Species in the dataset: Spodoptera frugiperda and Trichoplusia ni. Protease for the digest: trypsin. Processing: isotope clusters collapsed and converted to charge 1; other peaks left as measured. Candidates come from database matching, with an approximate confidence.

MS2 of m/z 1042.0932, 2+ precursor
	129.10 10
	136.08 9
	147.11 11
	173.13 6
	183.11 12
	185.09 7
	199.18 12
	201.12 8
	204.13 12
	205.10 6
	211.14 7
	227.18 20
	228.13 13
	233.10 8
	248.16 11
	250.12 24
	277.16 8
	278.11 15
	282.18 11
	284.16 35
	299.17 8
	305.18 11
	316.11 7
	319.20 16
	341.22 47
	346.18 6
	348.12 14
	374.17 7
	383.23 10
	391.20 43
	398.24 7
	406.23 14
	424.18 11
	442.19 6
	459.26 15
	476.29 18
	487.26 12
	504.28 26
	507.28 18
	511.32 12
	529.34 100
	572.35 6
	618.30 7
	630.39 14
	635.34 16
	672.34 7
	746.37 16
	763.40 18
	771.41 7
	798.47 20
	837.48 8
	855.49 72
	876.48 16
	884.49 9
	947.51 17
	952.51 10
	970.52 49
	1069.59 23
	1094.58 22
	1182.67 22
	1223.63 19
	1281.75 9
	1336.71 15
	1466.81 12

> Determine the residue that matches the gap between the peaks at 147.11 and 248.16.
It works out to 101.05, which fits threonine (T) (residue mass 101.05).

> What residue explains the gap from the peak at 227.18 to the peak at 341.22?
Difference 114.04, in line with asparagine (N) (residue mass 114.04).

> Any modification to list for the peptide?
Yes (deamidation on N11).

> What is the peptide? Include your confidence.
ILNYLGQVLVN[Deamidated]GPATPLATK (prob. 99%)

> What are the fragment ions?
y1-H2O (129.10), imm. Y (136.08), y1 (147.11), a2 (199.18), internal-PL (211.14), b2 (227.18), internal-LN (228.13), y2 (248.16), internal-NY-CO (250.12), internal-YL (277.16), internal-NY (278.11), internal-PLA (282.18), internal-LGQ (299.17), y3 (319.20), b3 (341.22), internal-ATPL (383.23), internal-LNY (391.20), internal-LGQV (398.24), a4 (476.29), b4-NH3 (487.26), b4 (504.28), y5-H2O (511.32), y5 (529.34), y6 (630.39), y8 (798.47), y9-H2O (837.48), y9 (855.49), b8-NH3 (884.49), y10-H2O (952.51), y10 (970.52), y11 (1069.59), y12 (1182.67), y13 (1281.75), y15 (1466.81)